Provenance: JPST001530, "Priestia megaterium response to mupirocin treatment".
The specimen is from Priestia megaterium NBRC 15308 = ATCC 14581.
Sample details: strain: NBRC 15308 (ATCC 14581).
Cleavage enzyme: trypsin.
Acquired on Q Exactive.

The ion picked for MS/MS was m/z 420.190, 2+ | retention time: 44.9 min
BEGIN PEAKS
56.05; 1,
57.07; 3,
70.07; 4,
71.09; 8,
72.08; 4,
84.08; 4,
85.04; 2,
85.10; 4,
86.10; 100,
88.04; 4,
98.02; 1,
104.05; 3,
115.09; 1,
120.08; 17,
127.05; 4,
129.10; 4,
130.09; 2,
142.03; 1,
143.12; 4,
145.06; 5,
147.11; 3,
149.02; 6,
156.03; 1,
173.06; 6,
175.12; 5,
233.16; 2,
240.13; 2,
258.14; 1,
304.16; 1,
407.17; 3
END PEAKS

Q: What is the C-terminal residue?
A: R, that is, arginine.

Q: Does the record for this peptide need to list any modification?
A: No modification to report.

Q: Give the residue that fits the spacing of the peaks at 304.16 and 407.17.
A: Measured gap 103.01 versus residue mass 103.01: a match to cysteine (C).

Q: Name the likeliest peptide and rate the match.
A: DGLFCER
How sure: 0.85
Competing matches: another sequence or form (prob. 0.15)

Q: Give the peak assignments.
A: L/I immonium 86.10, a(1) 88.04, F immonium 120.08, a(2) 145.06, b(2) 173.06, y(1) 175.12, a(3) 258.14, y(2) 304.16, y(3) 407.17

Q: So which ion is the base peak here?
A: The ion L/I immonium gives the peak at m/z 86.10; it corresponds to the immonium ion of leucine or isoleucine.

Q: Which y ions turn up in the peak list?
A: y1, y2 and y3.